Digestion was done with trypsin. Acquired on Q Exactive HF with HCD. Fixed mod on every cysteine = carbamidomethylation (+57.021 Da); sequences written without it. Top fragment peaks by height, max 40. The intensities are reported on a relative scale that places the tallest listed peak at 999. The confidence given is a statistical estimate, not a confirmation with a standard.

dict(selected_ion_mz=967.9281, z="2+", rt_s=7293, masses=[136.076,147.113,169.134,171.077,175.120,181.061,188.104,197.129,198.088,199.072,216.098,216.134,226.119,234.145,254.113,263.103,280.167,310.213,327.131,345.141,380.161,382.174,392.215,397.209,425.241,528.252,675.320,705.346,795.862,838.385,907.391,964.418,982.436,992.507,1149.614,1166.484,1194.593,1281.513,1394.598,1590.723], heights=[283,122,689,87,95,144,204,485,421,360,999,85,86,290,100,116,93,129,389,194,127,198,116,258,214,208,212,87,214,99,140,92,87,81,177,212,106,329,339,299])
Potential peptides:
#1 NTEPVLDSD[Dehydrated]GSYFMYSK	40%
#2 NTEPVLDS[Dehydrated]DGSYFMYSK	35%
#3 NTEPVLDSDGS[Dehydrated]YFMYSK	15%
Too few site-determining ions to place the modification firmly.
Ions assigned (first sequence):
| m/z | ion |
|---|---|
| 216.10 | b2 |
| 169.13 | internal PV-CO |
| 197.13 | internal PV |
| 198.09 | b2-H2O |
| 327.13 | b3-H2O |
| 199.07 | b2-NH3 |
| 1394.60 | y12 |
| 1281.51 | y11 |
| 1590.72 | y14 |
| 234.15 | y2 |
| 136.08 | Imm-Y |
| 397.21 | y3 |
| 795.86 | y14²⁺ |
| 425.24 | internal PVLD |
| 675.32 | y5 |
| 1166.48 | y10 |
| 528.25 | y4 |
| 188.10 | a2 |
| 345.14 | b3 |
| 310.21 | internal PVL |
| 147.11 | y1 |
| 838.39 | y6 |
| 964.42 | y8-H2O |
| 982.44 | y8 |
| 216.13 | y2-H2O |